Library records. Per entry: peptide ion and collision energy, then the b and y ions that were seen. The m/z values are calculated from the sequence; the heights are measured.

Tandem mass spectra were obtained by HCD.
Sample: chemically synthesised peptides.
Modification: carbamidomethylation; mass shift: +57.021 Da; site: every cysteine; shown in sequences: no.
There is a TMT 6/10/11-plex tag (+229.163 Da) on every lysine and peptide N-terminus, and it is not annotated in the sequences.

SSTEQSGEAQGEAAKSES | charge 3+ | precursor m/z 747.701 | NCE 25
322.12, 130 = y3
504.26, 150 = y8(2+)
505.28, 80 = b3
568.29, 140 = y9(2+)
603.81, 180 = y10(2+)
634.32, 350 = b4
679.38, 570 = y4
750.42, 650 = y5
762.38, 690 = b5
821.46, 600 = y6
849.42, 420 = b6
906.44, 240 = b7
950.50, 180 = y7
960.49, 490 = b15(2+)
1004.01, 150 = b16(2+)
1007.52, 1000 = y8
1035.48, 740 = b8
1106.52, 720 = b9
1135.58, 160 = y9
1206.62, 130 = y10
1234.57, 200 = b10
1291.60, 100 = b11

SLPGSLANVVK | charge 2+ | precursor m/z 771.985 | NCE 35
317.20, 960 = b1
376.28, 650 = y1
430.29, 1000 = b2
475.34, 380 = y2
527.34, 20 = b3
557.35, 100 = y9(2+)
574.41, 140 = y3
584.36, 60 = b4
613.89, 30 = y10(2+)
671.39, 160 = b5
688.46, 190 = y4
759.49, 180 = y5
784.48, 110 = b6
855.51, 100 = b7
872.58, 60 = y6
959.61, 40 = y7
969.56, 120 = b8
1016.63, 40 = y8
1068.63, 80 = b9
1113.68, 390 = y9
1167.69, 50 = b10
1226.77, 30 = y10

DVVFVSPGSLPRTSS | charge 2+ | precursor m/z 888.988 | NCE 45
345.20, 1000 = b1
444.27, 470 = b2
543.33, 350 = b3
547.28, 90 = y5
660.37, 20 = y6
690.40, 200 = b4
789.47, 70 = b5
804.42, 10 = y8
876.50, 40 = b6
901.47, 50 = y9
988.51, 30 = y10
1087.57, 20 = y11
1234.64, 20 = y12

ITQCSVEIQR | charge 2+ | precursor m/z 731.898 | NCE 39
175.12, 440 = y1
303.18, 60 = y2
343.25, 260 = b1
416.26, 130 = y3
444.30, 100 = b2
545.30, 40 = y4
572.36, 100 = b3
731.40, 240 = y6
732.39, 1000 = b4
819.42, 170 = b5
891.44, 90 = y7
918.49, 110 = b6
1047.53, 270 = b7
1120.54, 270 = y9
1160.62, 50 = b8
1288.68, 50 = b9

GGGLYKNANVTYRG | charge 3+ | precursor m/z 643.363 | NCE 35
232.14, 100 = y2
287.19, 100 = b1
344.21, 80 = b2
395.20, 70 = y3
401.23, 110 = b3
496.25, 150 = y4
514.32, 320 = b4
517.82, 330 = b6(2+)
574.85, 300 = b7(2+)
595.32, 120 = y5
610.36, 420 = b8(2+)
626.35, 120 = y9(2+)
667.39, 1000 = b9(2+)
677.38, 110 = b5
707.89, 170 = y10(2+)
709.36, 150 = y6
716.92, 400 = b10(2+)
767.44, 500 = b11(2+)
780.40, 130 = y7
821.45, 90 = y13(2+)
848.97, 200 = b12(2+)

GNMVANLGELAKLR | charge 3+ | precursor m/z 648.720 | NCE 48
175.12, 520 = y1
287.19, 200 = b1
288.20, 100 = y2
323.23, 10 = y3(2+)
358.75, 20 = y4(2+)
401.23, 1000 = b2
415.29, 70 = y5(2+)
508.33, 10 = y7(2+)
532.28, 990 = b3
564.87, 20 = y8(2+)
621.89, 20 = y9(2+)
631.34, 470 = b4
645.46, 40 = y3
702.38, 240 = b5
716.50, 50 = y4
816.42, 220 = b6
829.58, 80 = y5
885.52, 10 = b13(2+)
929.51, 30 = b7
958.62, 20 = y6
986.53, 20 = b8
1015.65, 90 = y7
1115.57, 20 = b9
1128.73, 30 = y8
1242.77, 30 = y9
1313.81, 40 = y10

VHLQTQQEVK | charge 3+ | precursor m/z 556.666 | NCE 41
233.65, 120 = b2(2+)
290.19, 70 = b3(2+)
329.24, 300 = b1
354.22, 260 = b4(2+)
376.28, 570 = y1
404.75, 70 = b5(2+)
466.30, 1000 = b2
468.78, 30 = b6(2+)
475.34, 360 = y2
579.38, 370 = b3
604.39, 270 = y3
707.44, 140 = b4
732.45, 170 = y4
808.49, 30 = b5
860.50, 30 = y5
936.55, 20 = b6
961.55, 30 = y6

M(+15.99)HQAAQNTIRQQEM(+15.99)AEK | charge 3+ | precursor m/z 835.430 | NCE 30
376.28, 1000 = y1
377.21, 833 = b1
505.32, 417 = y2
513.75, 167 = b7(2+)
514.26, 333 = b2
564.28, 167 = b8(2+)
576.36, 500 = y3
632.83, 167 = y8(2+)
642.32, 333 = b3
689.37, 167 = y9(2+)
698.87, 333 = b10(2+)
713.36, 250 = b4
723.39, 417 = y4
739.90, 83 = y10(2+)
762.90, 167 = b11(2+)
784.40, 417 = b5
796.92, 167 = y11(2+)
826.93, 167 = b12(2+)
852.43, 250 = y5
860.95, 250 = y12(2+)
891.45, 417 = b13(2+)
896.46, 333 = y13(2+)
912.46, 83 = b6
931.98, 750 = y14(2+)
980.49, 167 = y6
996.01, 750 = y15(2+)
1064.54, 1000 = y16(2+)
1108.55, 167 = y7

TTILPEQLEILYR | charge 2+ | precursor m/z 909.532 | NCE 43
175.12, 700 = y1
331.22, 600 = b1
338.18, 160 = y2
432.27, 1000 = b2
451.27, 110 = y3
545.35, 610 = b3
564.35, 260 = y4
658.43, 650 = b4
693.39, 50 = y5
806.48, 40 = y6
884.53, 90 = b6
934.54, 90 = y7
1012.59, 80 = b7
1063.58, 20 = y8
1125.67, 10 = b8
1160.63, 210 = y9
1254.71, 20 = b9
1273.72, 50 = y10

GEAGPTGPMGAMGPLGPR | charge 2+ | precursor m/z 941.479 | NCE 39
175.12, 80 = y1
272.17, 110 = y2
287.19, 270 = b1
329.19, 140 = y3
416.23, 1000 = b2
428.23, 10 = y9(2+)
442.28, 20 = y4
487.27, 520 = b3
539.33, 140 = y5
542.28, 20 = y11(2+)
544.29, 570 = b4
596.35, 190 = y6
641.35, 50 = b5
727.39, 120 = y7
742.39, 180 = b6
798.43, 70 = y8
799.41, 270 = b7
855.45, 170 = y9
896.47, 30 = b8
986.49, 50 = y10
1027.51, 80 = b9
1083.54, 240 = y11
1084.53, 180 = b10
1140.57, 260 = y12
1155.57, 150 = b11
1241.61, 70 = y13
1286.61, 100 = b12
1338.67, 220 = y14
1343.63, 120 = b13
1395.69, 270 = y15
1466.72, 190 = y16
1553.77, 20 = b15
1595.77, 30 = y17
1610.79, 10 = b16

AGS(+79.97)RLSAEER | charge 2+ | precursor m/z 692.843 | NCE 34
175.12, 610 = y1
301.21, 70 = b1
304.16, 1000 = y2
358.23, 50 = b2
430.73, 20 = y7(2+)
433.20, 30 = y3
504.24, 50 = y4
591.27, 70 = y5
605.79, 20 = b9(2+)
681.33, 10 = b4
704.36, 110 = y6
860.46, 30 = y7
1081.52, 50 = b8
1210.57, 30 = b9

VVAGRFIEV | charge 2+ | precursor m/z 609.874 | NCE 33
247.13, 100 = y2
329.24, 830 = b1
356.74, 480 = b5(2+)
428.31, 360 = b2
430.27, 210 = b6(2+)
486.81, 270 = b7(2+)
499.34, 220 = b3
551.33, 1000 = b8(2+)
556.37, 60 = b4
720.40, 110 = y6
791.44, 300 = y7
890.51, 710 = y8

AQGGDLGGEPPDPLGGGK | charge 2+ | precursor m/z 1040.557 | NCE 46
301.21, 890 = b1
376.28, 240 = y1
429.27, 390 = b2
433.30, 140 = y2
486.29, 170 = b3
490.32, 150 = y3
543.31, 140 = b4
547.34, 400 = y4
658.34, 1000 = b5
660.42, 110 = y5
757.48, 330 = y6
771.42, 90 = b6
828.44, 140 = b7
885.46, 100 = b8
969.56, 30 = y8
1014.51, 40 = b9
1066.61, 30 = y9

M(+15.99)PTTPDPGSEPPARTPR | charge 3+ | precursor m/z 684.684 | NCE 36
175.12, 20 = y1
272.17, 10 = y2
377.21, 50 = b1
397.74, 280 = y7(2+)
582.81, 1000 = y11(2+)
676.35, 30 = b4
688.85, 10 = y13(2+)
697.41, 10 = y6
739.37, 10 = y14(2+)
794.46, 40 = y7
838.42, 50 = y16(2+)
888.43, 110 = b6
1164.61, 30 = y11